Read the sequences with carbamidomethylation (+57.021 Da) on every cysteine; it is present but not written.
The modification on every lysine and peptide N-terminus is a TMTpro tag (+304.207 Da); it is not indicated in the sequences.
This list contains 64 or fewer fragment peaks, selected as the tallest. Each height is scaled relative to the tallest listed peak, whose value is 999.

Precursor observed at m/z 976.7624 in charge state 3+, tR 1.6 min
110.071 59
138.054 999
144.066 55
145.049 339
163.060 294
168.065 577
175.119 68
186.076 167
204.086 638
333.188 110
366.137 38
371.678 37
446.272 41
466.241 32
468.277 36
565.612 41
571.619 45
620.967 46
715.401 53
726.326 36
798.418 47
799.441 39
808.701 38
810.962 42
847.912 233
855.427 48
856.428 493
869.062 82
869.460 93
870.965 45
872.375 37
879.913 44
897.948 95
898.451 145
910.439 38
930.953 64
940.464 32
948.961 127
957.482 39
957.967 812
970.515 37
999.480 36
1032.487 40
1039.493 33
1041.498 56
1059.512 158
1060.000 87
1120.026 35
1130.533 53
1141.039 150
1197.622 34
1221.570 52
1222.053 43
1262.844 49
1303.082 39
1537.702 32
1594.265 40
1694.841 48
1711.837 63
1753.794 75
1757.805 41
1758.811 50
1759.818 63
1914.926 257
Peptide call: YN(HexNAc2Hex5)CTATNHIGTR - highly likely
PTMs: an N-glycan of composition HexNAc2Hex5 on N2
Precursor error: -0.3 ppm
Explained intensity: 62%
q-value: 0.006
Peak assignments: imm(H) = 110.07, ox HexNAc fragment = 138.05, ox HexNAc fragment = 144.07, ox HexNAc-2H2O = 168.07, y1+ = 175.12, ox HexNAc-H2O = 186.08, ox HexNAc = 204.09, y3+ = 333.19, ox HexHexNAc = 366.14, y4+ = 446.27, int TNHI = 466.24, b1+ = 468.28, y7+ = 798.42, Y0++ = 856.43, y8+ = 869.46, Y1++ = 957.97, y9+ = 970.52, Y2++ = 1059.51, y10+ = 1130.53, Y4++ = 1221.57, Y0+ = 1711.84, Y1+ = 1914.93

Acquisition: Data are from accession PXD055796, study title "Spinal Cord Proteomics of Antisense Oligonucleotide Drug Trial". Sampled organism(s): Homo sapiens. Recorded for this sample: run type: fraction series; material: spinal cord tissue; extract: high-pH reversed-phase peptide fraction; fraction: 60. Proteins were digested with trypsin. MS instrument: Orbitrap Astral | fragmentation: HCD.